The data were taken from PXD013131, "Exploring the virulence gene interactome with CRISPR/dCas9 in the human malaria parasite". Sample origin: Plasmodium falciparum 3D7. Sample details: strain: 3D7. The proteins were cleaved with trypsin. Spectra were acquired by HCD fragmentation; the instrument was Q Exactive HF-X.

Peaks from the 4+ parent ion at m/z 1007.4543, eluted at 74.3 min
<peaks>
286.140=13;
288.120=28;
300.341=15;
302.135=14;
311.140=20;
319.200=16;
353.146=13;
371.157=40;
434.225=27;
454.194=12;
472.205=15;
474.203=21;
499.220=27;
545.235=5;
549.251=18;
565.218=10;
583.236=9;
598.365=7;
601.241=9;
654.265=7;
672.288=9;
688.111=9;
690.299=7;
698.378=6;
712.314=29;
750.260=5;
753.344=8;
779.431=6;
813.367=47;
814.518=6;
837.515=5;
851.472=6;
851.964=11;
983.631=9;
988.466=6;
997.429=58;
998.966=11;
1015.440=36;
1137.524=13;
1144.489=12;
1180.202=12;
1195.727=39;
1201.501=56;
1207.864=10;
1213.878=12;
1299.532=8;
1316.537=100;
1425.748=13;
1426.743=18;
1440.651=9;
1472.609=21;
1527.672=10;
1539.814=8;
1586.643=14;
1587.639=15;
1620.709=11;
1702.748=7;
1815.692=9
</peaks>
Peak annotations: {"286.14": "int(AVD)", "288.12": "b3+", "302.14": "int(TEA)", "319.20": "y3+", "371.16": "b4-H2O+", "434.23": "y4+", "472.21": "b5-H2O+", "499.22": "y8-H2O++", "549.25": "y5+", "601.24": "b6-H2O+", "672.29": "b7-H2O+", "690.30": "b7+", "712.31": "y6+", "813.37": "y7+", "997.43": "y8-H2O+", "1015.44": "y8+", "1144.49": "y9+", "1201.50": "y10+", "1316.54": "y11+", "1440.65": "y25++", "1472.61": "y13+", "1586.64": "y14+", "1587.64": "y14+ isotope"}
Match: GETTTEAVDAATAEKVFKQYANDNGVDGEW(ox)TYDDATK, 40%
Precursor neutral mass: 4025.788 Da